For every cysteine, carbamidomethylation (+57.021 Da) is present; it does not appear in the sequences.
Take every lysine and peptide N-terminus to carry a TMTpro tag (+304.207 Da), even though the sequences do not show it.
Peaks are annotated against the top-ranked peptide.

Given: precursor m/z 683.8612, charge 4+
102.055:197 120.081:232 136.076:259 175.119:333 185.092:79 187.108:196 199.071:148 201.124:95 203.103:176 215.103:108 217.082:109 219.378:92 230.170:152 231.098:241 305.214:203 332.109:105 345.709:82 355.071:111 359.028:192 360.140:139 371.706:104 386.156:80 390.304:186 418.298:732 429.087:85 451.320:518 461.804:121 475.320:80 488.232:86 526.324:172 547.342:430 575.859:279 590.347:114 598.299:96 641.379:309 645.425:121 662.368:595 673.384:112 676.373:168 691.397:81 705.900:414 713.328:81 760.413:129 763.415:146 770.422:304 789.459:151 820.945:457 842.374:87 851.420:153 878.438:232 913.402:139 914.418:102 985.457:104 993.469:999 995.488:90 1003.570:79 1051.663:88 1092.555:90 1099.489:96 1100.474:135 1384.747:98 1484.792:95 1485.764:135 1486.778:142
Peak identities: 175.12 = y1, 461.80 = y5^2+, 526.32 = y6^2+, 575.86 = y7^2+, 641.38 = y8^2+, 705.90 = y9^2+, 770.42 = y10^2+, 820.95 = y11^2+, 418.30 = b1, 547.34 = b2, 662.37 = b3, 763.42 = b4, 878.44 = b5, 993.47 = b6, 390.30 = a1, 185.09 = internal TT-H2O, 187.11 = internal DV-CO, 199.07 = internal DT-H2O, 201.12 = internal VT, 203.10 = internal TT, 215.10 = internal DV, 217.08 = internal DT, 231.10 = internal TE, 332.11 = internal DTD, 360.14 = internal TEE, 102.06 = imm(E), 305.21 = intact tag
Ranked matches:
* IEDTDDVTEEMVETTLKR	99%
Precursor mass error: +2.7 ppm
Share of listed intensity explained: 61%
Bond coverage: 14 of 17
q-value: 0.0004

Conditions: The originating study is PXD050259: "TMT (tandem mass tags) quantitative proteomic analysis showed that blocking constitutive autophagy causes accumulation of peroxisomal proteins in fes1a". The sample derives from Arabidopsis thaliana. Sample conditions: material: seedlings; medium: MS solid medium. Enzyme: trypsin. Mass spectrometer: Q Exactive HF. Fragmentation method: HCD.